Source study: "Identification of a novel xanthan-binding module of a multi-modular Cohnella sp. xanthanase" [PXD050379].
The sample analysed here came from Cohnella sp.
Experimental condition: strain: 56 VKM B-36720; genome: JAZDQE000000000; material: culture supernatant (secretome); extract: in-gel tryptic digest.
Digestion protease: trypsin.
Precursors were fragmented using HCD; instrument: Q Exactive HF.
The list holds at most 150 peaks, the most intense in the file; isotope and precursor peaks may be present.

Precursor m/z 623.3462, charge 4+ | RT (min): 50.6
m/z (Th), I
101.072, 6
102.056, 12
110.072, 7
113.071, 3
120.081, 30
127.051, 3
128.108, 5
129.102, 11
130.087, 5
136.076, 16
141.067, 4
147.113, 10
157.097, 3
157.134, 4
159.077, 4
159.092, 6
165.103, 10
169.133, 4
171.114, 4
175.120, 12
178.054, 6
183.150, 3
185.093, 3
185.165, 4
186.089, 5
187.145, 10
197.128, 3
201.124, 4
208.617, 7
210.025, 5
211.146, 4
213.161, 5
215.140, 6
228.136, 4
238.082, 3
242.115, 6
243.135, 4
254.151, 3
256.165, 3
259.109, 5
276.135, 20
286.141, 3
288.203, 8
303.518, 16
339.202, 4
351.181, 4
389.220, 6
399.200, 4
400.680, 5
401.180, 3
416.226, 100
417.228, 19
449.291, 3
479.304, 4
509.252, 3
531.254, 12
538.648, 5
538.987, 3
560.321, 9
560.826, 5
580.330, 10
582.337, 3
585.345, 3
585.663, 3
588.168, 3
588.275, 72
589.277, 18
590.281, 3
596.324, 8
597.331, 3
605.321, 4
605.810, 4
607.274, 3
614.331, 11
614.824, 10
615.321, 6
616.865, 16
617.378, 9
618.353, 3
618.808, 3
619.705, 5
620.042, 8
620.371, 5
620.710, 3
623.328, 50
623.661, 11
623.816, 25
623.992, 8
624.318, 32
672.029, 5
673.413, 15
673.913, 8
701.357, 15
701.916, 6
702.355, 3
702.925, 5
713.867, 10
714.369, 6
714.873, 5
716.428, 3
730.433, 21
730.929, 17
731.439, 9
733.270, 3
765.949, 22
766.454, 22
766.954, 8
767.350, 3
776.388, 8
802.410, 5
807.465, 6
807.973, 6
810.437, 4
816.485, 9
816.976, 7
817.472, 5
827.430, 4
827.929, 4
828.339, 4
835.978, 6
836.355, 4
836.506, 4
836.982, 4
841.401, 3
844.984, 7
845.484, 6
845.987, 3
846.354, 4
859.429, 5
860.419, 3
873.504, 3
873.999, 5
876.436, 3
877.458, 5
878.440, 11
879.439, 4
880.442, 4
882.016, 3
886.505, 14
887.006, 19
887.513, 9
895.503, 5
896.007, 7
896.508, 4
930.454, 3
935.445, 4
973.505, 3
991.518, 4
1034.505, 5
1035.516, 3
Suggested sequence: FQLAGHRPVILIGGATGTIGDPSGR
Est. probability: 99%
Elemental formula: C110H180N34O32 | Monoisotopic mass: 2489.3503 Da | Mass error: +2.2 ppm | Explained intensity: 54% | Bonds covered: 16 of 24 | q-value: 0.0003 | Protein: Tyrosine--tRNA ligase (tyrS, A0ABT6TIT7) | Neutral mass: 2489.356 Da | Stretches of unproven order: F1-Q2, A4-R7, P8-I10, P22-G24
Fragment ions:
ion	m/z
immonium Q	101.072
immonium H	110.072
immonium F	120.081
int TG-H2O	141.067
int PS-CO	157.097
int TG	159.077
int PV-CO	169.133
int IG	171.114
y1	175.120
int PS	185.093
int VI-CO	185.165
int GGA	186.089
int TI-CO	187.145
int PV	197.128
y4^2+	208.617
int VI	213.161
int TI	215.140
int IGG	228.136
int PSG	242.115
b2-NH3	259.109
b2	276.135
int IGD	286.141
y7^2+	351.181
b3	389.220
y4-NH3	399.200
y4	416.226
y4 isotope	417.228
y5	531.254
b10^2+	560.321
b10^2+ isotope	560.826
y6	588.275
y6 isotope	589.277
y6 2nd isotope	590.281
b11^2+	616.865
b12^2+	673.413
b12^2+ isotope	673.913
y7	701.357
b13^2+	701.916
y7 isotope	702.355
b14^2+	730.433
b14^2+ isotope	730.929
b15^2+	765.949
b15^2+ isotope	766.454
b15^2+ 2nd isotope	766.954
y8	802.410
b16-H2O^2+	807.465
b16-H2O^2+ isotope	807.973
b7	810.437
b16^2+	816.485
b17-H2O^2+	835.978
b17^2+	844.984
b17^2+ isotope	845.484
b17^2+ 2nd isotope	845.987
y9	859.429
b18-H2O^2+	886.505
b18-NH3^2+	887.006
b18-NH3^2+ isotope	887.513
b18^2+	895.503
b18^2+ isotope	896.007
b18^2+ 2nd isotope	896.508